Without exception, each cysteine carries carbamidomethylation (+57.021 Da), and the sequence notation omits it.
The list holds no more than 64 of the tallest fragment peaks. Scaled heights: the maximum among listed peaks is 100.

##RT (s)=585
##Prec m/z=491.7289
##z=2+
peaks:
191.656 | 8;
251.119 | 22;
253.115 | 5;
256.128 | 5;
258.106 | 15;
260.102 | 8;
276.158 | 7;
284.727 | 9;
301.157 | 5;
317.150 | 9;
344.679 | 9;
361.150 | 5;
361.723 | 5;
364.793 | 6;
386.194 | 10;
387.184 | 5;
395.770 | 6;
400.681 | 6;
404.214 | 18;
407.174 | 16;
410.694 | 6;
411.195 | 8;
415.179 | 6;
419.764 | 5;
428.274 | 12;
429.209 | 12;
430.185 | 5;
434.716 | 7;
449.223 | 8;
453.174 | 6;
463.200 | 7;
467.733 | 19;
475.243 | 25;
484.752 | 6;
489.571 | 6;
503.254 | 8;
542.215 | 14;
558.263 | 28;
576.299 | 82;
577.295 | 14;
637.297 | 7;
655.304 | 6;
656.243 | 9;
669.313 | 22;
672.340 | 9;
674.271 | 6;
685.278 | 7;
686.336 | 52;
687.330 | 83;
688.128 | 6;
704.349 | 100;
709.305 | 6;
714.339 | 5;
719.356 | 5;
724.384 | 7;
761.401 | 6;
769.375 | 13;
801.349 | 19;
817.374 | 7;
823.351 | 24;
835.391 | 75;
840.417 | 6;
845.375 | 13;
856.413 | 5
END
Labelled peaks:
a2	251.119
internal QE	258.106
y2	276.158
y3-NH3	387.184
y3	404.214
b3	407.174
internal QTAQ	429.209
y4	475.243
y5	576.299
y6-H2O	686.336
y6-NH3	687.330
y6	704.349
y7-H2O	817.374
y7	835.391
Candidate sequences: {"FMQTAQEK": "99%"}
Theoretical neutral mass: 981.4590 Da
Matched intensity: 54%
Bonds covered: 6 of 7
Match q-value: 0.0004
Precursor neutral mass: 981.443 Da

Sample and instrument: Peptides were produced with trypsin as the protease. The peptides were measured on timsTOF Pro.